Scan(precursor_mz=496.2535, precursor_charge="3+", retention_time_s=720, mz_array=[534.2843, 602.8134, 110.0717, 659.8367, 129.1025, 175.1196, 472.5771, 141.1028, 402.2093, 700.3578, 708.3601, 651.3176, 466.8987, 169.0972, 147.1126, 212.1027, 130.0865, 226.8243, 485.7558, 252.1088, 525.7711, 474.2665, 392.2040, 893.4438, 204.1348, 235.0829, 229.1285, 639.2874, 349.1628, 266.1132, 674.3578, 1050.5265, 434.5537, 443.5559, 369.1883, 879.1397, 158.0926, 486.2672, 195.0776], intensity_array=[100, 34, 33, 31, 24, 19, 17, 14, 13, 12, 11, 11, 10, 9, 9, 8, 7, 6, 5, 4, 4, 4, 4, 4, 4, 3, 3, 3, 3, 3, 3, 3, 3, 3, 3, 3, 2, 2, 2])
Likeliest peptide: APNHPNRPELGER
ID confidence: 99%
Modifications: none
Calculated mass: 1485.7437 Da
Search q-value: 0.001
Ions assigned: 175.1196 y1, 474.2665 y4, 700.3578 y6, 485.7558 y8^2, 534.2843 y9^2, 602.8134 y10^2, 402.2093 y10^3, 659.8367 y11^2, 708.3601 y12^2, 472.5771 y12^3, 169.0972 b2, 158.0926 y1-NH3, 1050.5265 y9-NH3, 525.7711 y9-NH3^2, 651.3176 y11-NH3^2, 266.1132 b3-NH3, 141.1028 a2, 212.1027 internal PN, 252.1088 internal NH, 349.1628 internal PNH, 110.0717 immonium H

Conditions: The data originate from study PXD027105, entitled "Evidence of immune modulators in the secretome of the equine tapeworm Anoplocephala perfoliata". Sample details: organism: Anoplocephala perfoliata; material: excretory-secretory products (culture supernatant of adult worms); medium: supplemented DMEM; time: 5 h in vitro maintenance. Enzyme: trypsin. Data were collected on Q Exactive HF.